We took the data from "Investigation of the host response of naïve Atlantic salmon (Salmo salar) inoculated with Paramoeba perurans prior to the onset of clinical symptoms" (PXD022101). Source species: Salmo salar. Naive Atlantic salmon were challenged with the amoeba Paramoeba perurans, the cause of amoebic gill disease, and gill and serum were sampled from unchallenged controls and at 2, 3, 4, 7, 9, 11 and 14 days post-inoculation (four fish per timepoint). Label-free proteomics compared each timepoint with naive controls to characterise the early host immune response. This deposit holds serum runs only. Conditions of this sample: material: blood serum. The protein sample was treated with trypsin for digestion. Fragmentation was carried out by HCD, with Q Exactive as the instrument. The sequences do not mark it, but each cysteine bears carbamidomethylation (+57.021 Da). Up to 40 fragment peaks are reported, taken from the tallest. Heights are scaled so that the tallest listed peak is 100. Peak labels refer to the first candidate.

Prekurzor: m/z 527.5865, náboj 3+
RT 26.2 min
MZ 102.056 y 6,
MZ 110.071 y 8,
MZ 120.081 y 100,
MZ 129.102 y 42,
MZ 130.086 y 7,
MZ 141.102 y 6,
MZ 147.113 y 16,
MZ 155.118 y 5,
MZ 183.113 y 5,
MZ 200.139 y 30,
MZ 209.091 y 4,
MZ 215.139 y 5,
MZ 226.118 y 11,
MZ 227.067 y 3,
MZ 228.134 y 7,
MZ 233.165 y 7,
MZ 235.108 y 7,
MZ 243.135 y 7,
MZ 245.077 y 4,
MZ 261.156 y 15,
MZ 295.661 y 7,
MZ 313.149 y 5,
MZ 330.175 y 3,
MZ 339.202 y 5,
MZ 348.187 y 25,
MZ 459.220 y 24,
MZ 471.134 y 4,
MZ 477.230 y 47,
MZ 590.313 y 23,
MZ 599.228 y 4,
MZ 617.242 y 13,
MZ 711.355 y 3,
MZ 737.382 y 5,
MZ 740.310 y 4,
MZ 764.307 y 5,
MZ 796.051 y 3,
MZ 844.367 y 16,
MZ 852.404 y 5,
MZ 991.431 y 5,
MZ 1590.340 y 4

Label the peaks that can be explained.
102.056 Imm-E, 120.081 Imm-F, 129.102 y1-H2O+, 130.086 y1-NH3+, 147.113 y1+, 200.139 a2+, 215.139 int. IE-CO, 227.067 int. ED-H2O, 228.134 b2+, 243.135 int. IE, 245.077 int. ED, 261.156 y2+, 295.661 y5++, 330.175 y3-H2O+, 339.202 b3-NH3+, 348.187 y3+, 459.220 y4-H2O+, 477.230 y4+, 590.313 y5+, 737.382 y6+, 844.367 b7+, 852.404 y7+, 991.431 b8+

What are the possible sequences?
NIKEDEDFIESNK
Conf.: almost certain
Not ruled out: none

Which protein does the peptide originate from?
ferroxidase (cp, A0A1S3KL83), residues 1000 to 1012.